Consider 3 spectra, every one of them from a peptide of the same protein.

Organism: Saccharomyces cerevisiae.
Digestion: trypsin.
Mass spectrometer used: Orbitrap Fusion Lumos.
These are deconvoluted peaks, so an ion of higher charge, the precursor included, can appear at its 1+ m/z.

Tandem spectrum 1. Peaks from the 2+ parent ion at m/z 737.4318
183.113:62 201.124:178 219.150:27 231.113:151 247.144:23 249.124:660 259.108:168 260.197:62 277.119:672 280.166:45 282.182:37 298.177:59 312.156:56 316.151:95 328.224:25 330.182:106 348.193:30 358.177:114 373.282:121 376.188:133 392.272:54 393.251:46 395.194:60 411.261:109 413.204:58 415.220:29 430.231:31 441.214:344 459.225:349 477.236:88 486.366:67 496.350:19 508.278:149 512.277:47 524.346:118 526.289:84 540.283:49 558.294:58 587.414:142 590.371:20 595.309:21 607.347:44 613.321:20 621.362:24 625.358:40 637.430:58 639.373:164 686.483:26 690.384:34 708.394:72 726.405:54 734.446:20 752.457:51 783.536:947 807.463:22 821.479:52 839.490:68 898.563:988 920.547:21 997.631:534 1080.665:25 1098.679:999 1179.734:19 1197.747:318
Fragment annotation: 1098.679 -> y10+, 898.563 -> y8+, 783.536 -> y7+, 277.119 -> b2+, 249.124 -> a2+, 997.631 -> y9+, 459.225 -> b4-H2O+, 1197.747 -> y11+, 201.124 -> internal-VT, 259.108 -> b2-H2O+, 587.414 -> y5+, 376.188 -> b3+, 373.282 -> y3+, 524.346 -> internal-PVTII, 358.177 -> b3-H2O+, 411.261 -> internal-PVTI, 316.151 -> internal-TVD, 477.236 -> b4+, 486.366 -> y4+, 260.197 -> y2+, 183.113 -> internal-VT-H2O, 298.177 -> internal-PVT, 558.294 -> b5-H2O+, 637.430 -> internal-PVTIII, 413.204 -> internal-TVDP, 312.156 -> internal-VDP, 392.272 -> y7++, 280.166 -> internal-PVT-H2O, 348.193 -> a3+, 415.220 -> internal-VTVD, 219.150 -> internal-FV-CO, 686.483 -> y6+, 1080.665 -> y10-H2O+, 328.224 -> internal-TII, 247.144 -> internal-FV, 590.371 -> y11-H2O++, 1179.734 -> y11-H2O+
Proposed sequence: EFVTVDPVTIIIK
Assignment confidence: 99%

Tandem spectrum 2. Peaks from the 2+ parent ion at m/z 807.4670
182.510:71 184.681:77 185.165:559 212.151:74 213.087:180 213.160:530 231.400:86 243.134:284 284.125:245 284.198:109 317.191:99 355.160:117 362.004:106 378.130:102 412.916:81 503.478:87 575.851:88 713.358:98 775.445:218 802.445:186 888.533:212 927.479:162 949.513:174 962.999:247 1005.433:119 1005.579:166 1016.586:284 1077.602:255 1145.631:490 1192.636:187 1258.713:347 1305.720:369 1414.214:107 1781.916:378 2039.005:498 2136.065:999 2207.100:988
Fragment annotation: 1145.631 -> y9+, 1258.713 -> y10+, 243.134 -> b2+, 1016.586 -> y8+, 775.445 -> y6+, 888.533 -> y7+
Proposed sequence: ELLIEQISILWTR
Assignment confidence: 99%

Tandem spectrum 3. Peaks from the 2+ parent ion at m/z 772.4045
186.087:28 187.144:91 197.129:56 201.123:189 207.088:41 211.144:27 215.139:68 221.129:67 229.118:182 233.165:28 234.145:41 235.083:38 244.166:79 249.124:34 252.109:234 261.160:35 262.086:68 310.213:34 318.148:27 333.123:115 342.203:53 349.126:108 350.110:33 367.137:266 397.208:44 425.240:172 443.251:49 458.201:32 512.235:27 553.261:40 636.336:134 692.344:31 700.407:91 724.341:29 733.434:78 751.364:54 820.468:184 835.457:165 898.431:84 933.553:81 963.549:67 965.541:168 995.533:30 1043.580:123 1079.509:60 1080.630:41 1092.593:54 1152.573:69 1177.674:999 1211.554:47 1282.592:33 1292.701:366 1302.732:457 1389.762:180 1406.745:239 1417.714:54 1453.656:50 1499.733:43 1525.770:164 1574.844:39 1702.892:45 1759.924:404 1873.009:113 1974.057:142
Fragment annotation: 1177.674 -> y10+, 1292.701 -> y11+, 367.137 -> b3+, 1406.745 -> y12+, 252.109 -> b2+, 820.468 -> y7+, 349.126 -> b3-H2O+, 933.553 -> y8+, 733.434 -> y6+, 1080.630 -> y9+, 235.083 -> b2-NH3+, 350.110 -> b3-NH3+, 724.341 -> b6+
Proposed sequence: HNDPFLSGFIQLR
Assignment confidence: 99%

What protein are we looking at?
ARF guanine-nucleotide exchange factor 2 (GEA2, P39993).

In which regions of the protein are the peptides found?
EFVTVDPVTIIIK (5-17), HNDPFLSGFIQLR (68-80), ELLIEQISILWTR (460-472).

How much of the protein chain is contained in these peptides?
39 of 1459 amino acid residues (3%).